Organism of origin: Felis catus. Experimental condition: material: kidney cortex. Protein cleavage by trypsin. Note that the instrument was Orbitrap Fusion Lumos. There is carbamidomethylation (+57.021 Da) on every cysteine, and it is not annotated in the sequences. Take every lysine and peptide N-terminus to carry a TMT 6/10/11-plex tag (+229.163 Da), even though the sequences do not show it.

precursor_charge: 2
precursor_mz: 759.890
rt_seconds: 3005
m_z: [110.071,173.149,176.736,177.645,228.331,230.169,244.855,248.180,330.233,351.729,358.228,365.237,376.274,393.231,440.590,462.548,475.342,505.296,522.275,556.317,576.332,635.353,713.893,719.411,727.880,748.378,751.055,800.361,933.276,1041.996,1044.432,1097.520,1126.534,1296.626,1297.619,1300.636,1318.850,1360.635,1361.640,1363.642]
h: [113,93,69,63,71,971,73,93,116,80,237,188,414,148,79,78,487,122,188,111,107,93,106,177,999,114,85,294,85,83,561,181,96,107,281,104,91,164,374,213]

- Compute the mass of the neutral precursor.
  (m/z − 1.00728) × 2 = 1517.765 Da.

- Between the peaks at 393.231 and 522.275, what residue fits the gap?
  For a gap of 129.044, the match is glutamate (E), with residue mass 129.043.

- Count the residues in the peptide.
  Residues: 8.

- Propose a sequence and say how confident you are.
  #1 YEYDEDVK (99%)

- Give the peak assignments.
  230.169 cleaved tag, 365.237 a1, 376.274 y1, 393.231 b1, 475.342 y2, 522.275 b2, 719.411 y4, 800.361 b4, 1044.432 b6, 1126.534 y7

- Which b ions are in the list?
  b1, b2, b4 and b6.

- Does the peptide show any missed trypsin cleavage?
  The peptide contains none.

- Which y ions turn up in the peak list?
  y1, y2, y4 and y7.